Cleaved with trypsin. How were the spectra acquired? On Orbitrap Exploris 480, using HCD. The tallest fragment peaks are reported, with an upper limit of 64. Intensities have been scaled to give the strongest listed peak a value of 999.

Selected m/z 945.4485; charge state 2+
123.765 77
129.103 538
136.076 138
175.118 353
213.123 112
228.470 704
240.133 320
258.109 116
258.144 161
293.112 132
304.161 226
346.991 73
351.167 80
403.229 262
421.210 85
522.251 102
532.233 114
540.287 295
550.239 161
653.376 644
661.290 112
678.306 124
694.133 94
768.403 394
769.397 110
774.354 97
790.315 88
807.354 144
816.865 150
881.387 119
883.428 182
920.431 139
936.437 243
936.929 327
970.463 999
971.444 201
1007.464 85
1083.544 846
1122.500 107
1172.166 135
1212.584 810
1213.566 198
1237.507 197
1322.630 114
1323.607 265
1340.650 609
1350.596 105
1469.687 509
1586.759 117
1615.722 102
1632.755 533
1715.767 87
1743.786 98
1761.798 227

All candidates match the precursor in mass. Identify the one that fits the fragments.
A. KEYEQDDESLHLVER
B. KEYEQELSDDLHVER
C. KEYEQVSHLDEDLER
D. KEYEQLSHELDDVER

Choose B, KEYEQELSDDLHVER. Matching b and y ions: 17 for A, 27 for B, 14 for C and 15 for D.

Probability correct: 0.99
What each peak is:
y1 175.118
y2 304.161
y3 403.229
y4 540.287
y5 653.376
y6 768.403
y7 883.428
y8 970.463
y9 1083.544
y10 1212.584
y11 1340.650
y12 1469.687
y13 1632.755
y13^2 816.865
y14 1761.798
y14^2 881.387
b2 258.144
b3 421.210
b5 678.306
b6 807.354
b7 920.431
b8 1007.464
b9 1122.500
b10 1237.507
b11 1350.596
b13 1586.759
b14 1715.767
y11-H2O 1322.630
y11-NH3 1323.607
y13-NH3 1615.722
y14-H2O 1743.786
b2-H2O 240.133
b4-H2O 532.233
b5-NH3 661.290
b6-NH3 790.315
precursor-H2O^2 936.437
precursor-NH3^2 936.929
internal-EQ 258.109
internal-EY 293.112
imm. Y 136.076